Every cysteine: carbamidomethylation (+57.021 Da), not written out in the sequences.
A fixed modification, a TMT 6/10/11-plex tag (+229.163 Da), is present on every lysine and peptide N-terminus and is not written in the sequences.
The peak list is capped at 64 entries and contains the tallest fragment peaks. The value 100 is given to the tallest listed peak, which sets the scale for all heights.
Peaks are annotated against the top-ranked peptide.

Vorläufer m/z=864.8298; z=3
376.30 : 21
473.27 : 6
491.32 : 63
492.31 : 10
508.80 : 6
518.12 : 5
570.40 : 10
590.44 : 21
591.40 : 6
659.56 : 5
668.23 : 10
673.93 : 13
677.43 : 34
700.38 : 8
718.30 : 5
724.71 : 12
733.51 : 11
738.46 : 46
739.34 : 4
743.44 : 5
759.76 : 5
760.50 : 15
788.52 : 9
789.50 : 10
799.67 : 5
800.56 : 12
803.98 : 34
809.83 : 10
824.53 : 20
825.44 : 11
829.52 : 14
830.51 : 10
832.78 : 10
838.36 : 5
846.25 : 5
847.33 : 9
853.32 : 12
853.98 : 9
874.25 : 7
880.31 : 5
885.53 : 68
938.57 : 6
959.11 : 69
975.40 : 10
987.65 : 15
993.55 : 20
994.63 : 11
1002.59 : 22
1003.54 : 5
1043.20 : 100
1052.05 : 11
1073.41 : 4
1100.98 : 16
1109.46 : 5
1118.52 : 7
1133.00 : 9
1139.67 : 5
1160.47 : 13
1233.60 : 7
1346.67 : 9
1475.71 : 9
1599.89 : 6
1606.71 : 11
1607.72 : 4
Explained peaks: 376.30 y1, 473.27 y2-H2O, 491.32 y2, 492.31 y2 iso1, 570.40 b4 or b10++, 659.56 b12-H2O++, 668.23 b12++, 733.51 y4, 760.50 b14++, 799.67 b6, 809.83 b15++, 829.52 y5-NH3, 874.25 b16++, 987.65 b18++, 1052.05 b19++, 1109.46 b20++, 1139.67 b10
Possible peptides:
- LGGLTQAPGN[+0.9840]PVLAVQINQDK - 55%
- LGGLTQ[+0.9840]APGNPVLAVQINQDK - 25%
Measured neutral mass: 2591.468 Da

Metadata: Sample origin: Homo sapiens. Conditions of this sample: run type: fraction series; strain: Jurkat; material: cells; health: T-cell acute lymphoblastic leukemia cell line; time: 4 hours; tmt channels: vehicle (DMSO) x3, ALV1 1 µM, ALV2 1 µM; fraction: 24. Proteolysis was carried out with trypsin. Fragmentation by CID; spectra measured on Orbitrap Fusion Lumos. Expect fragment mass errors of up to 0.5 m/z.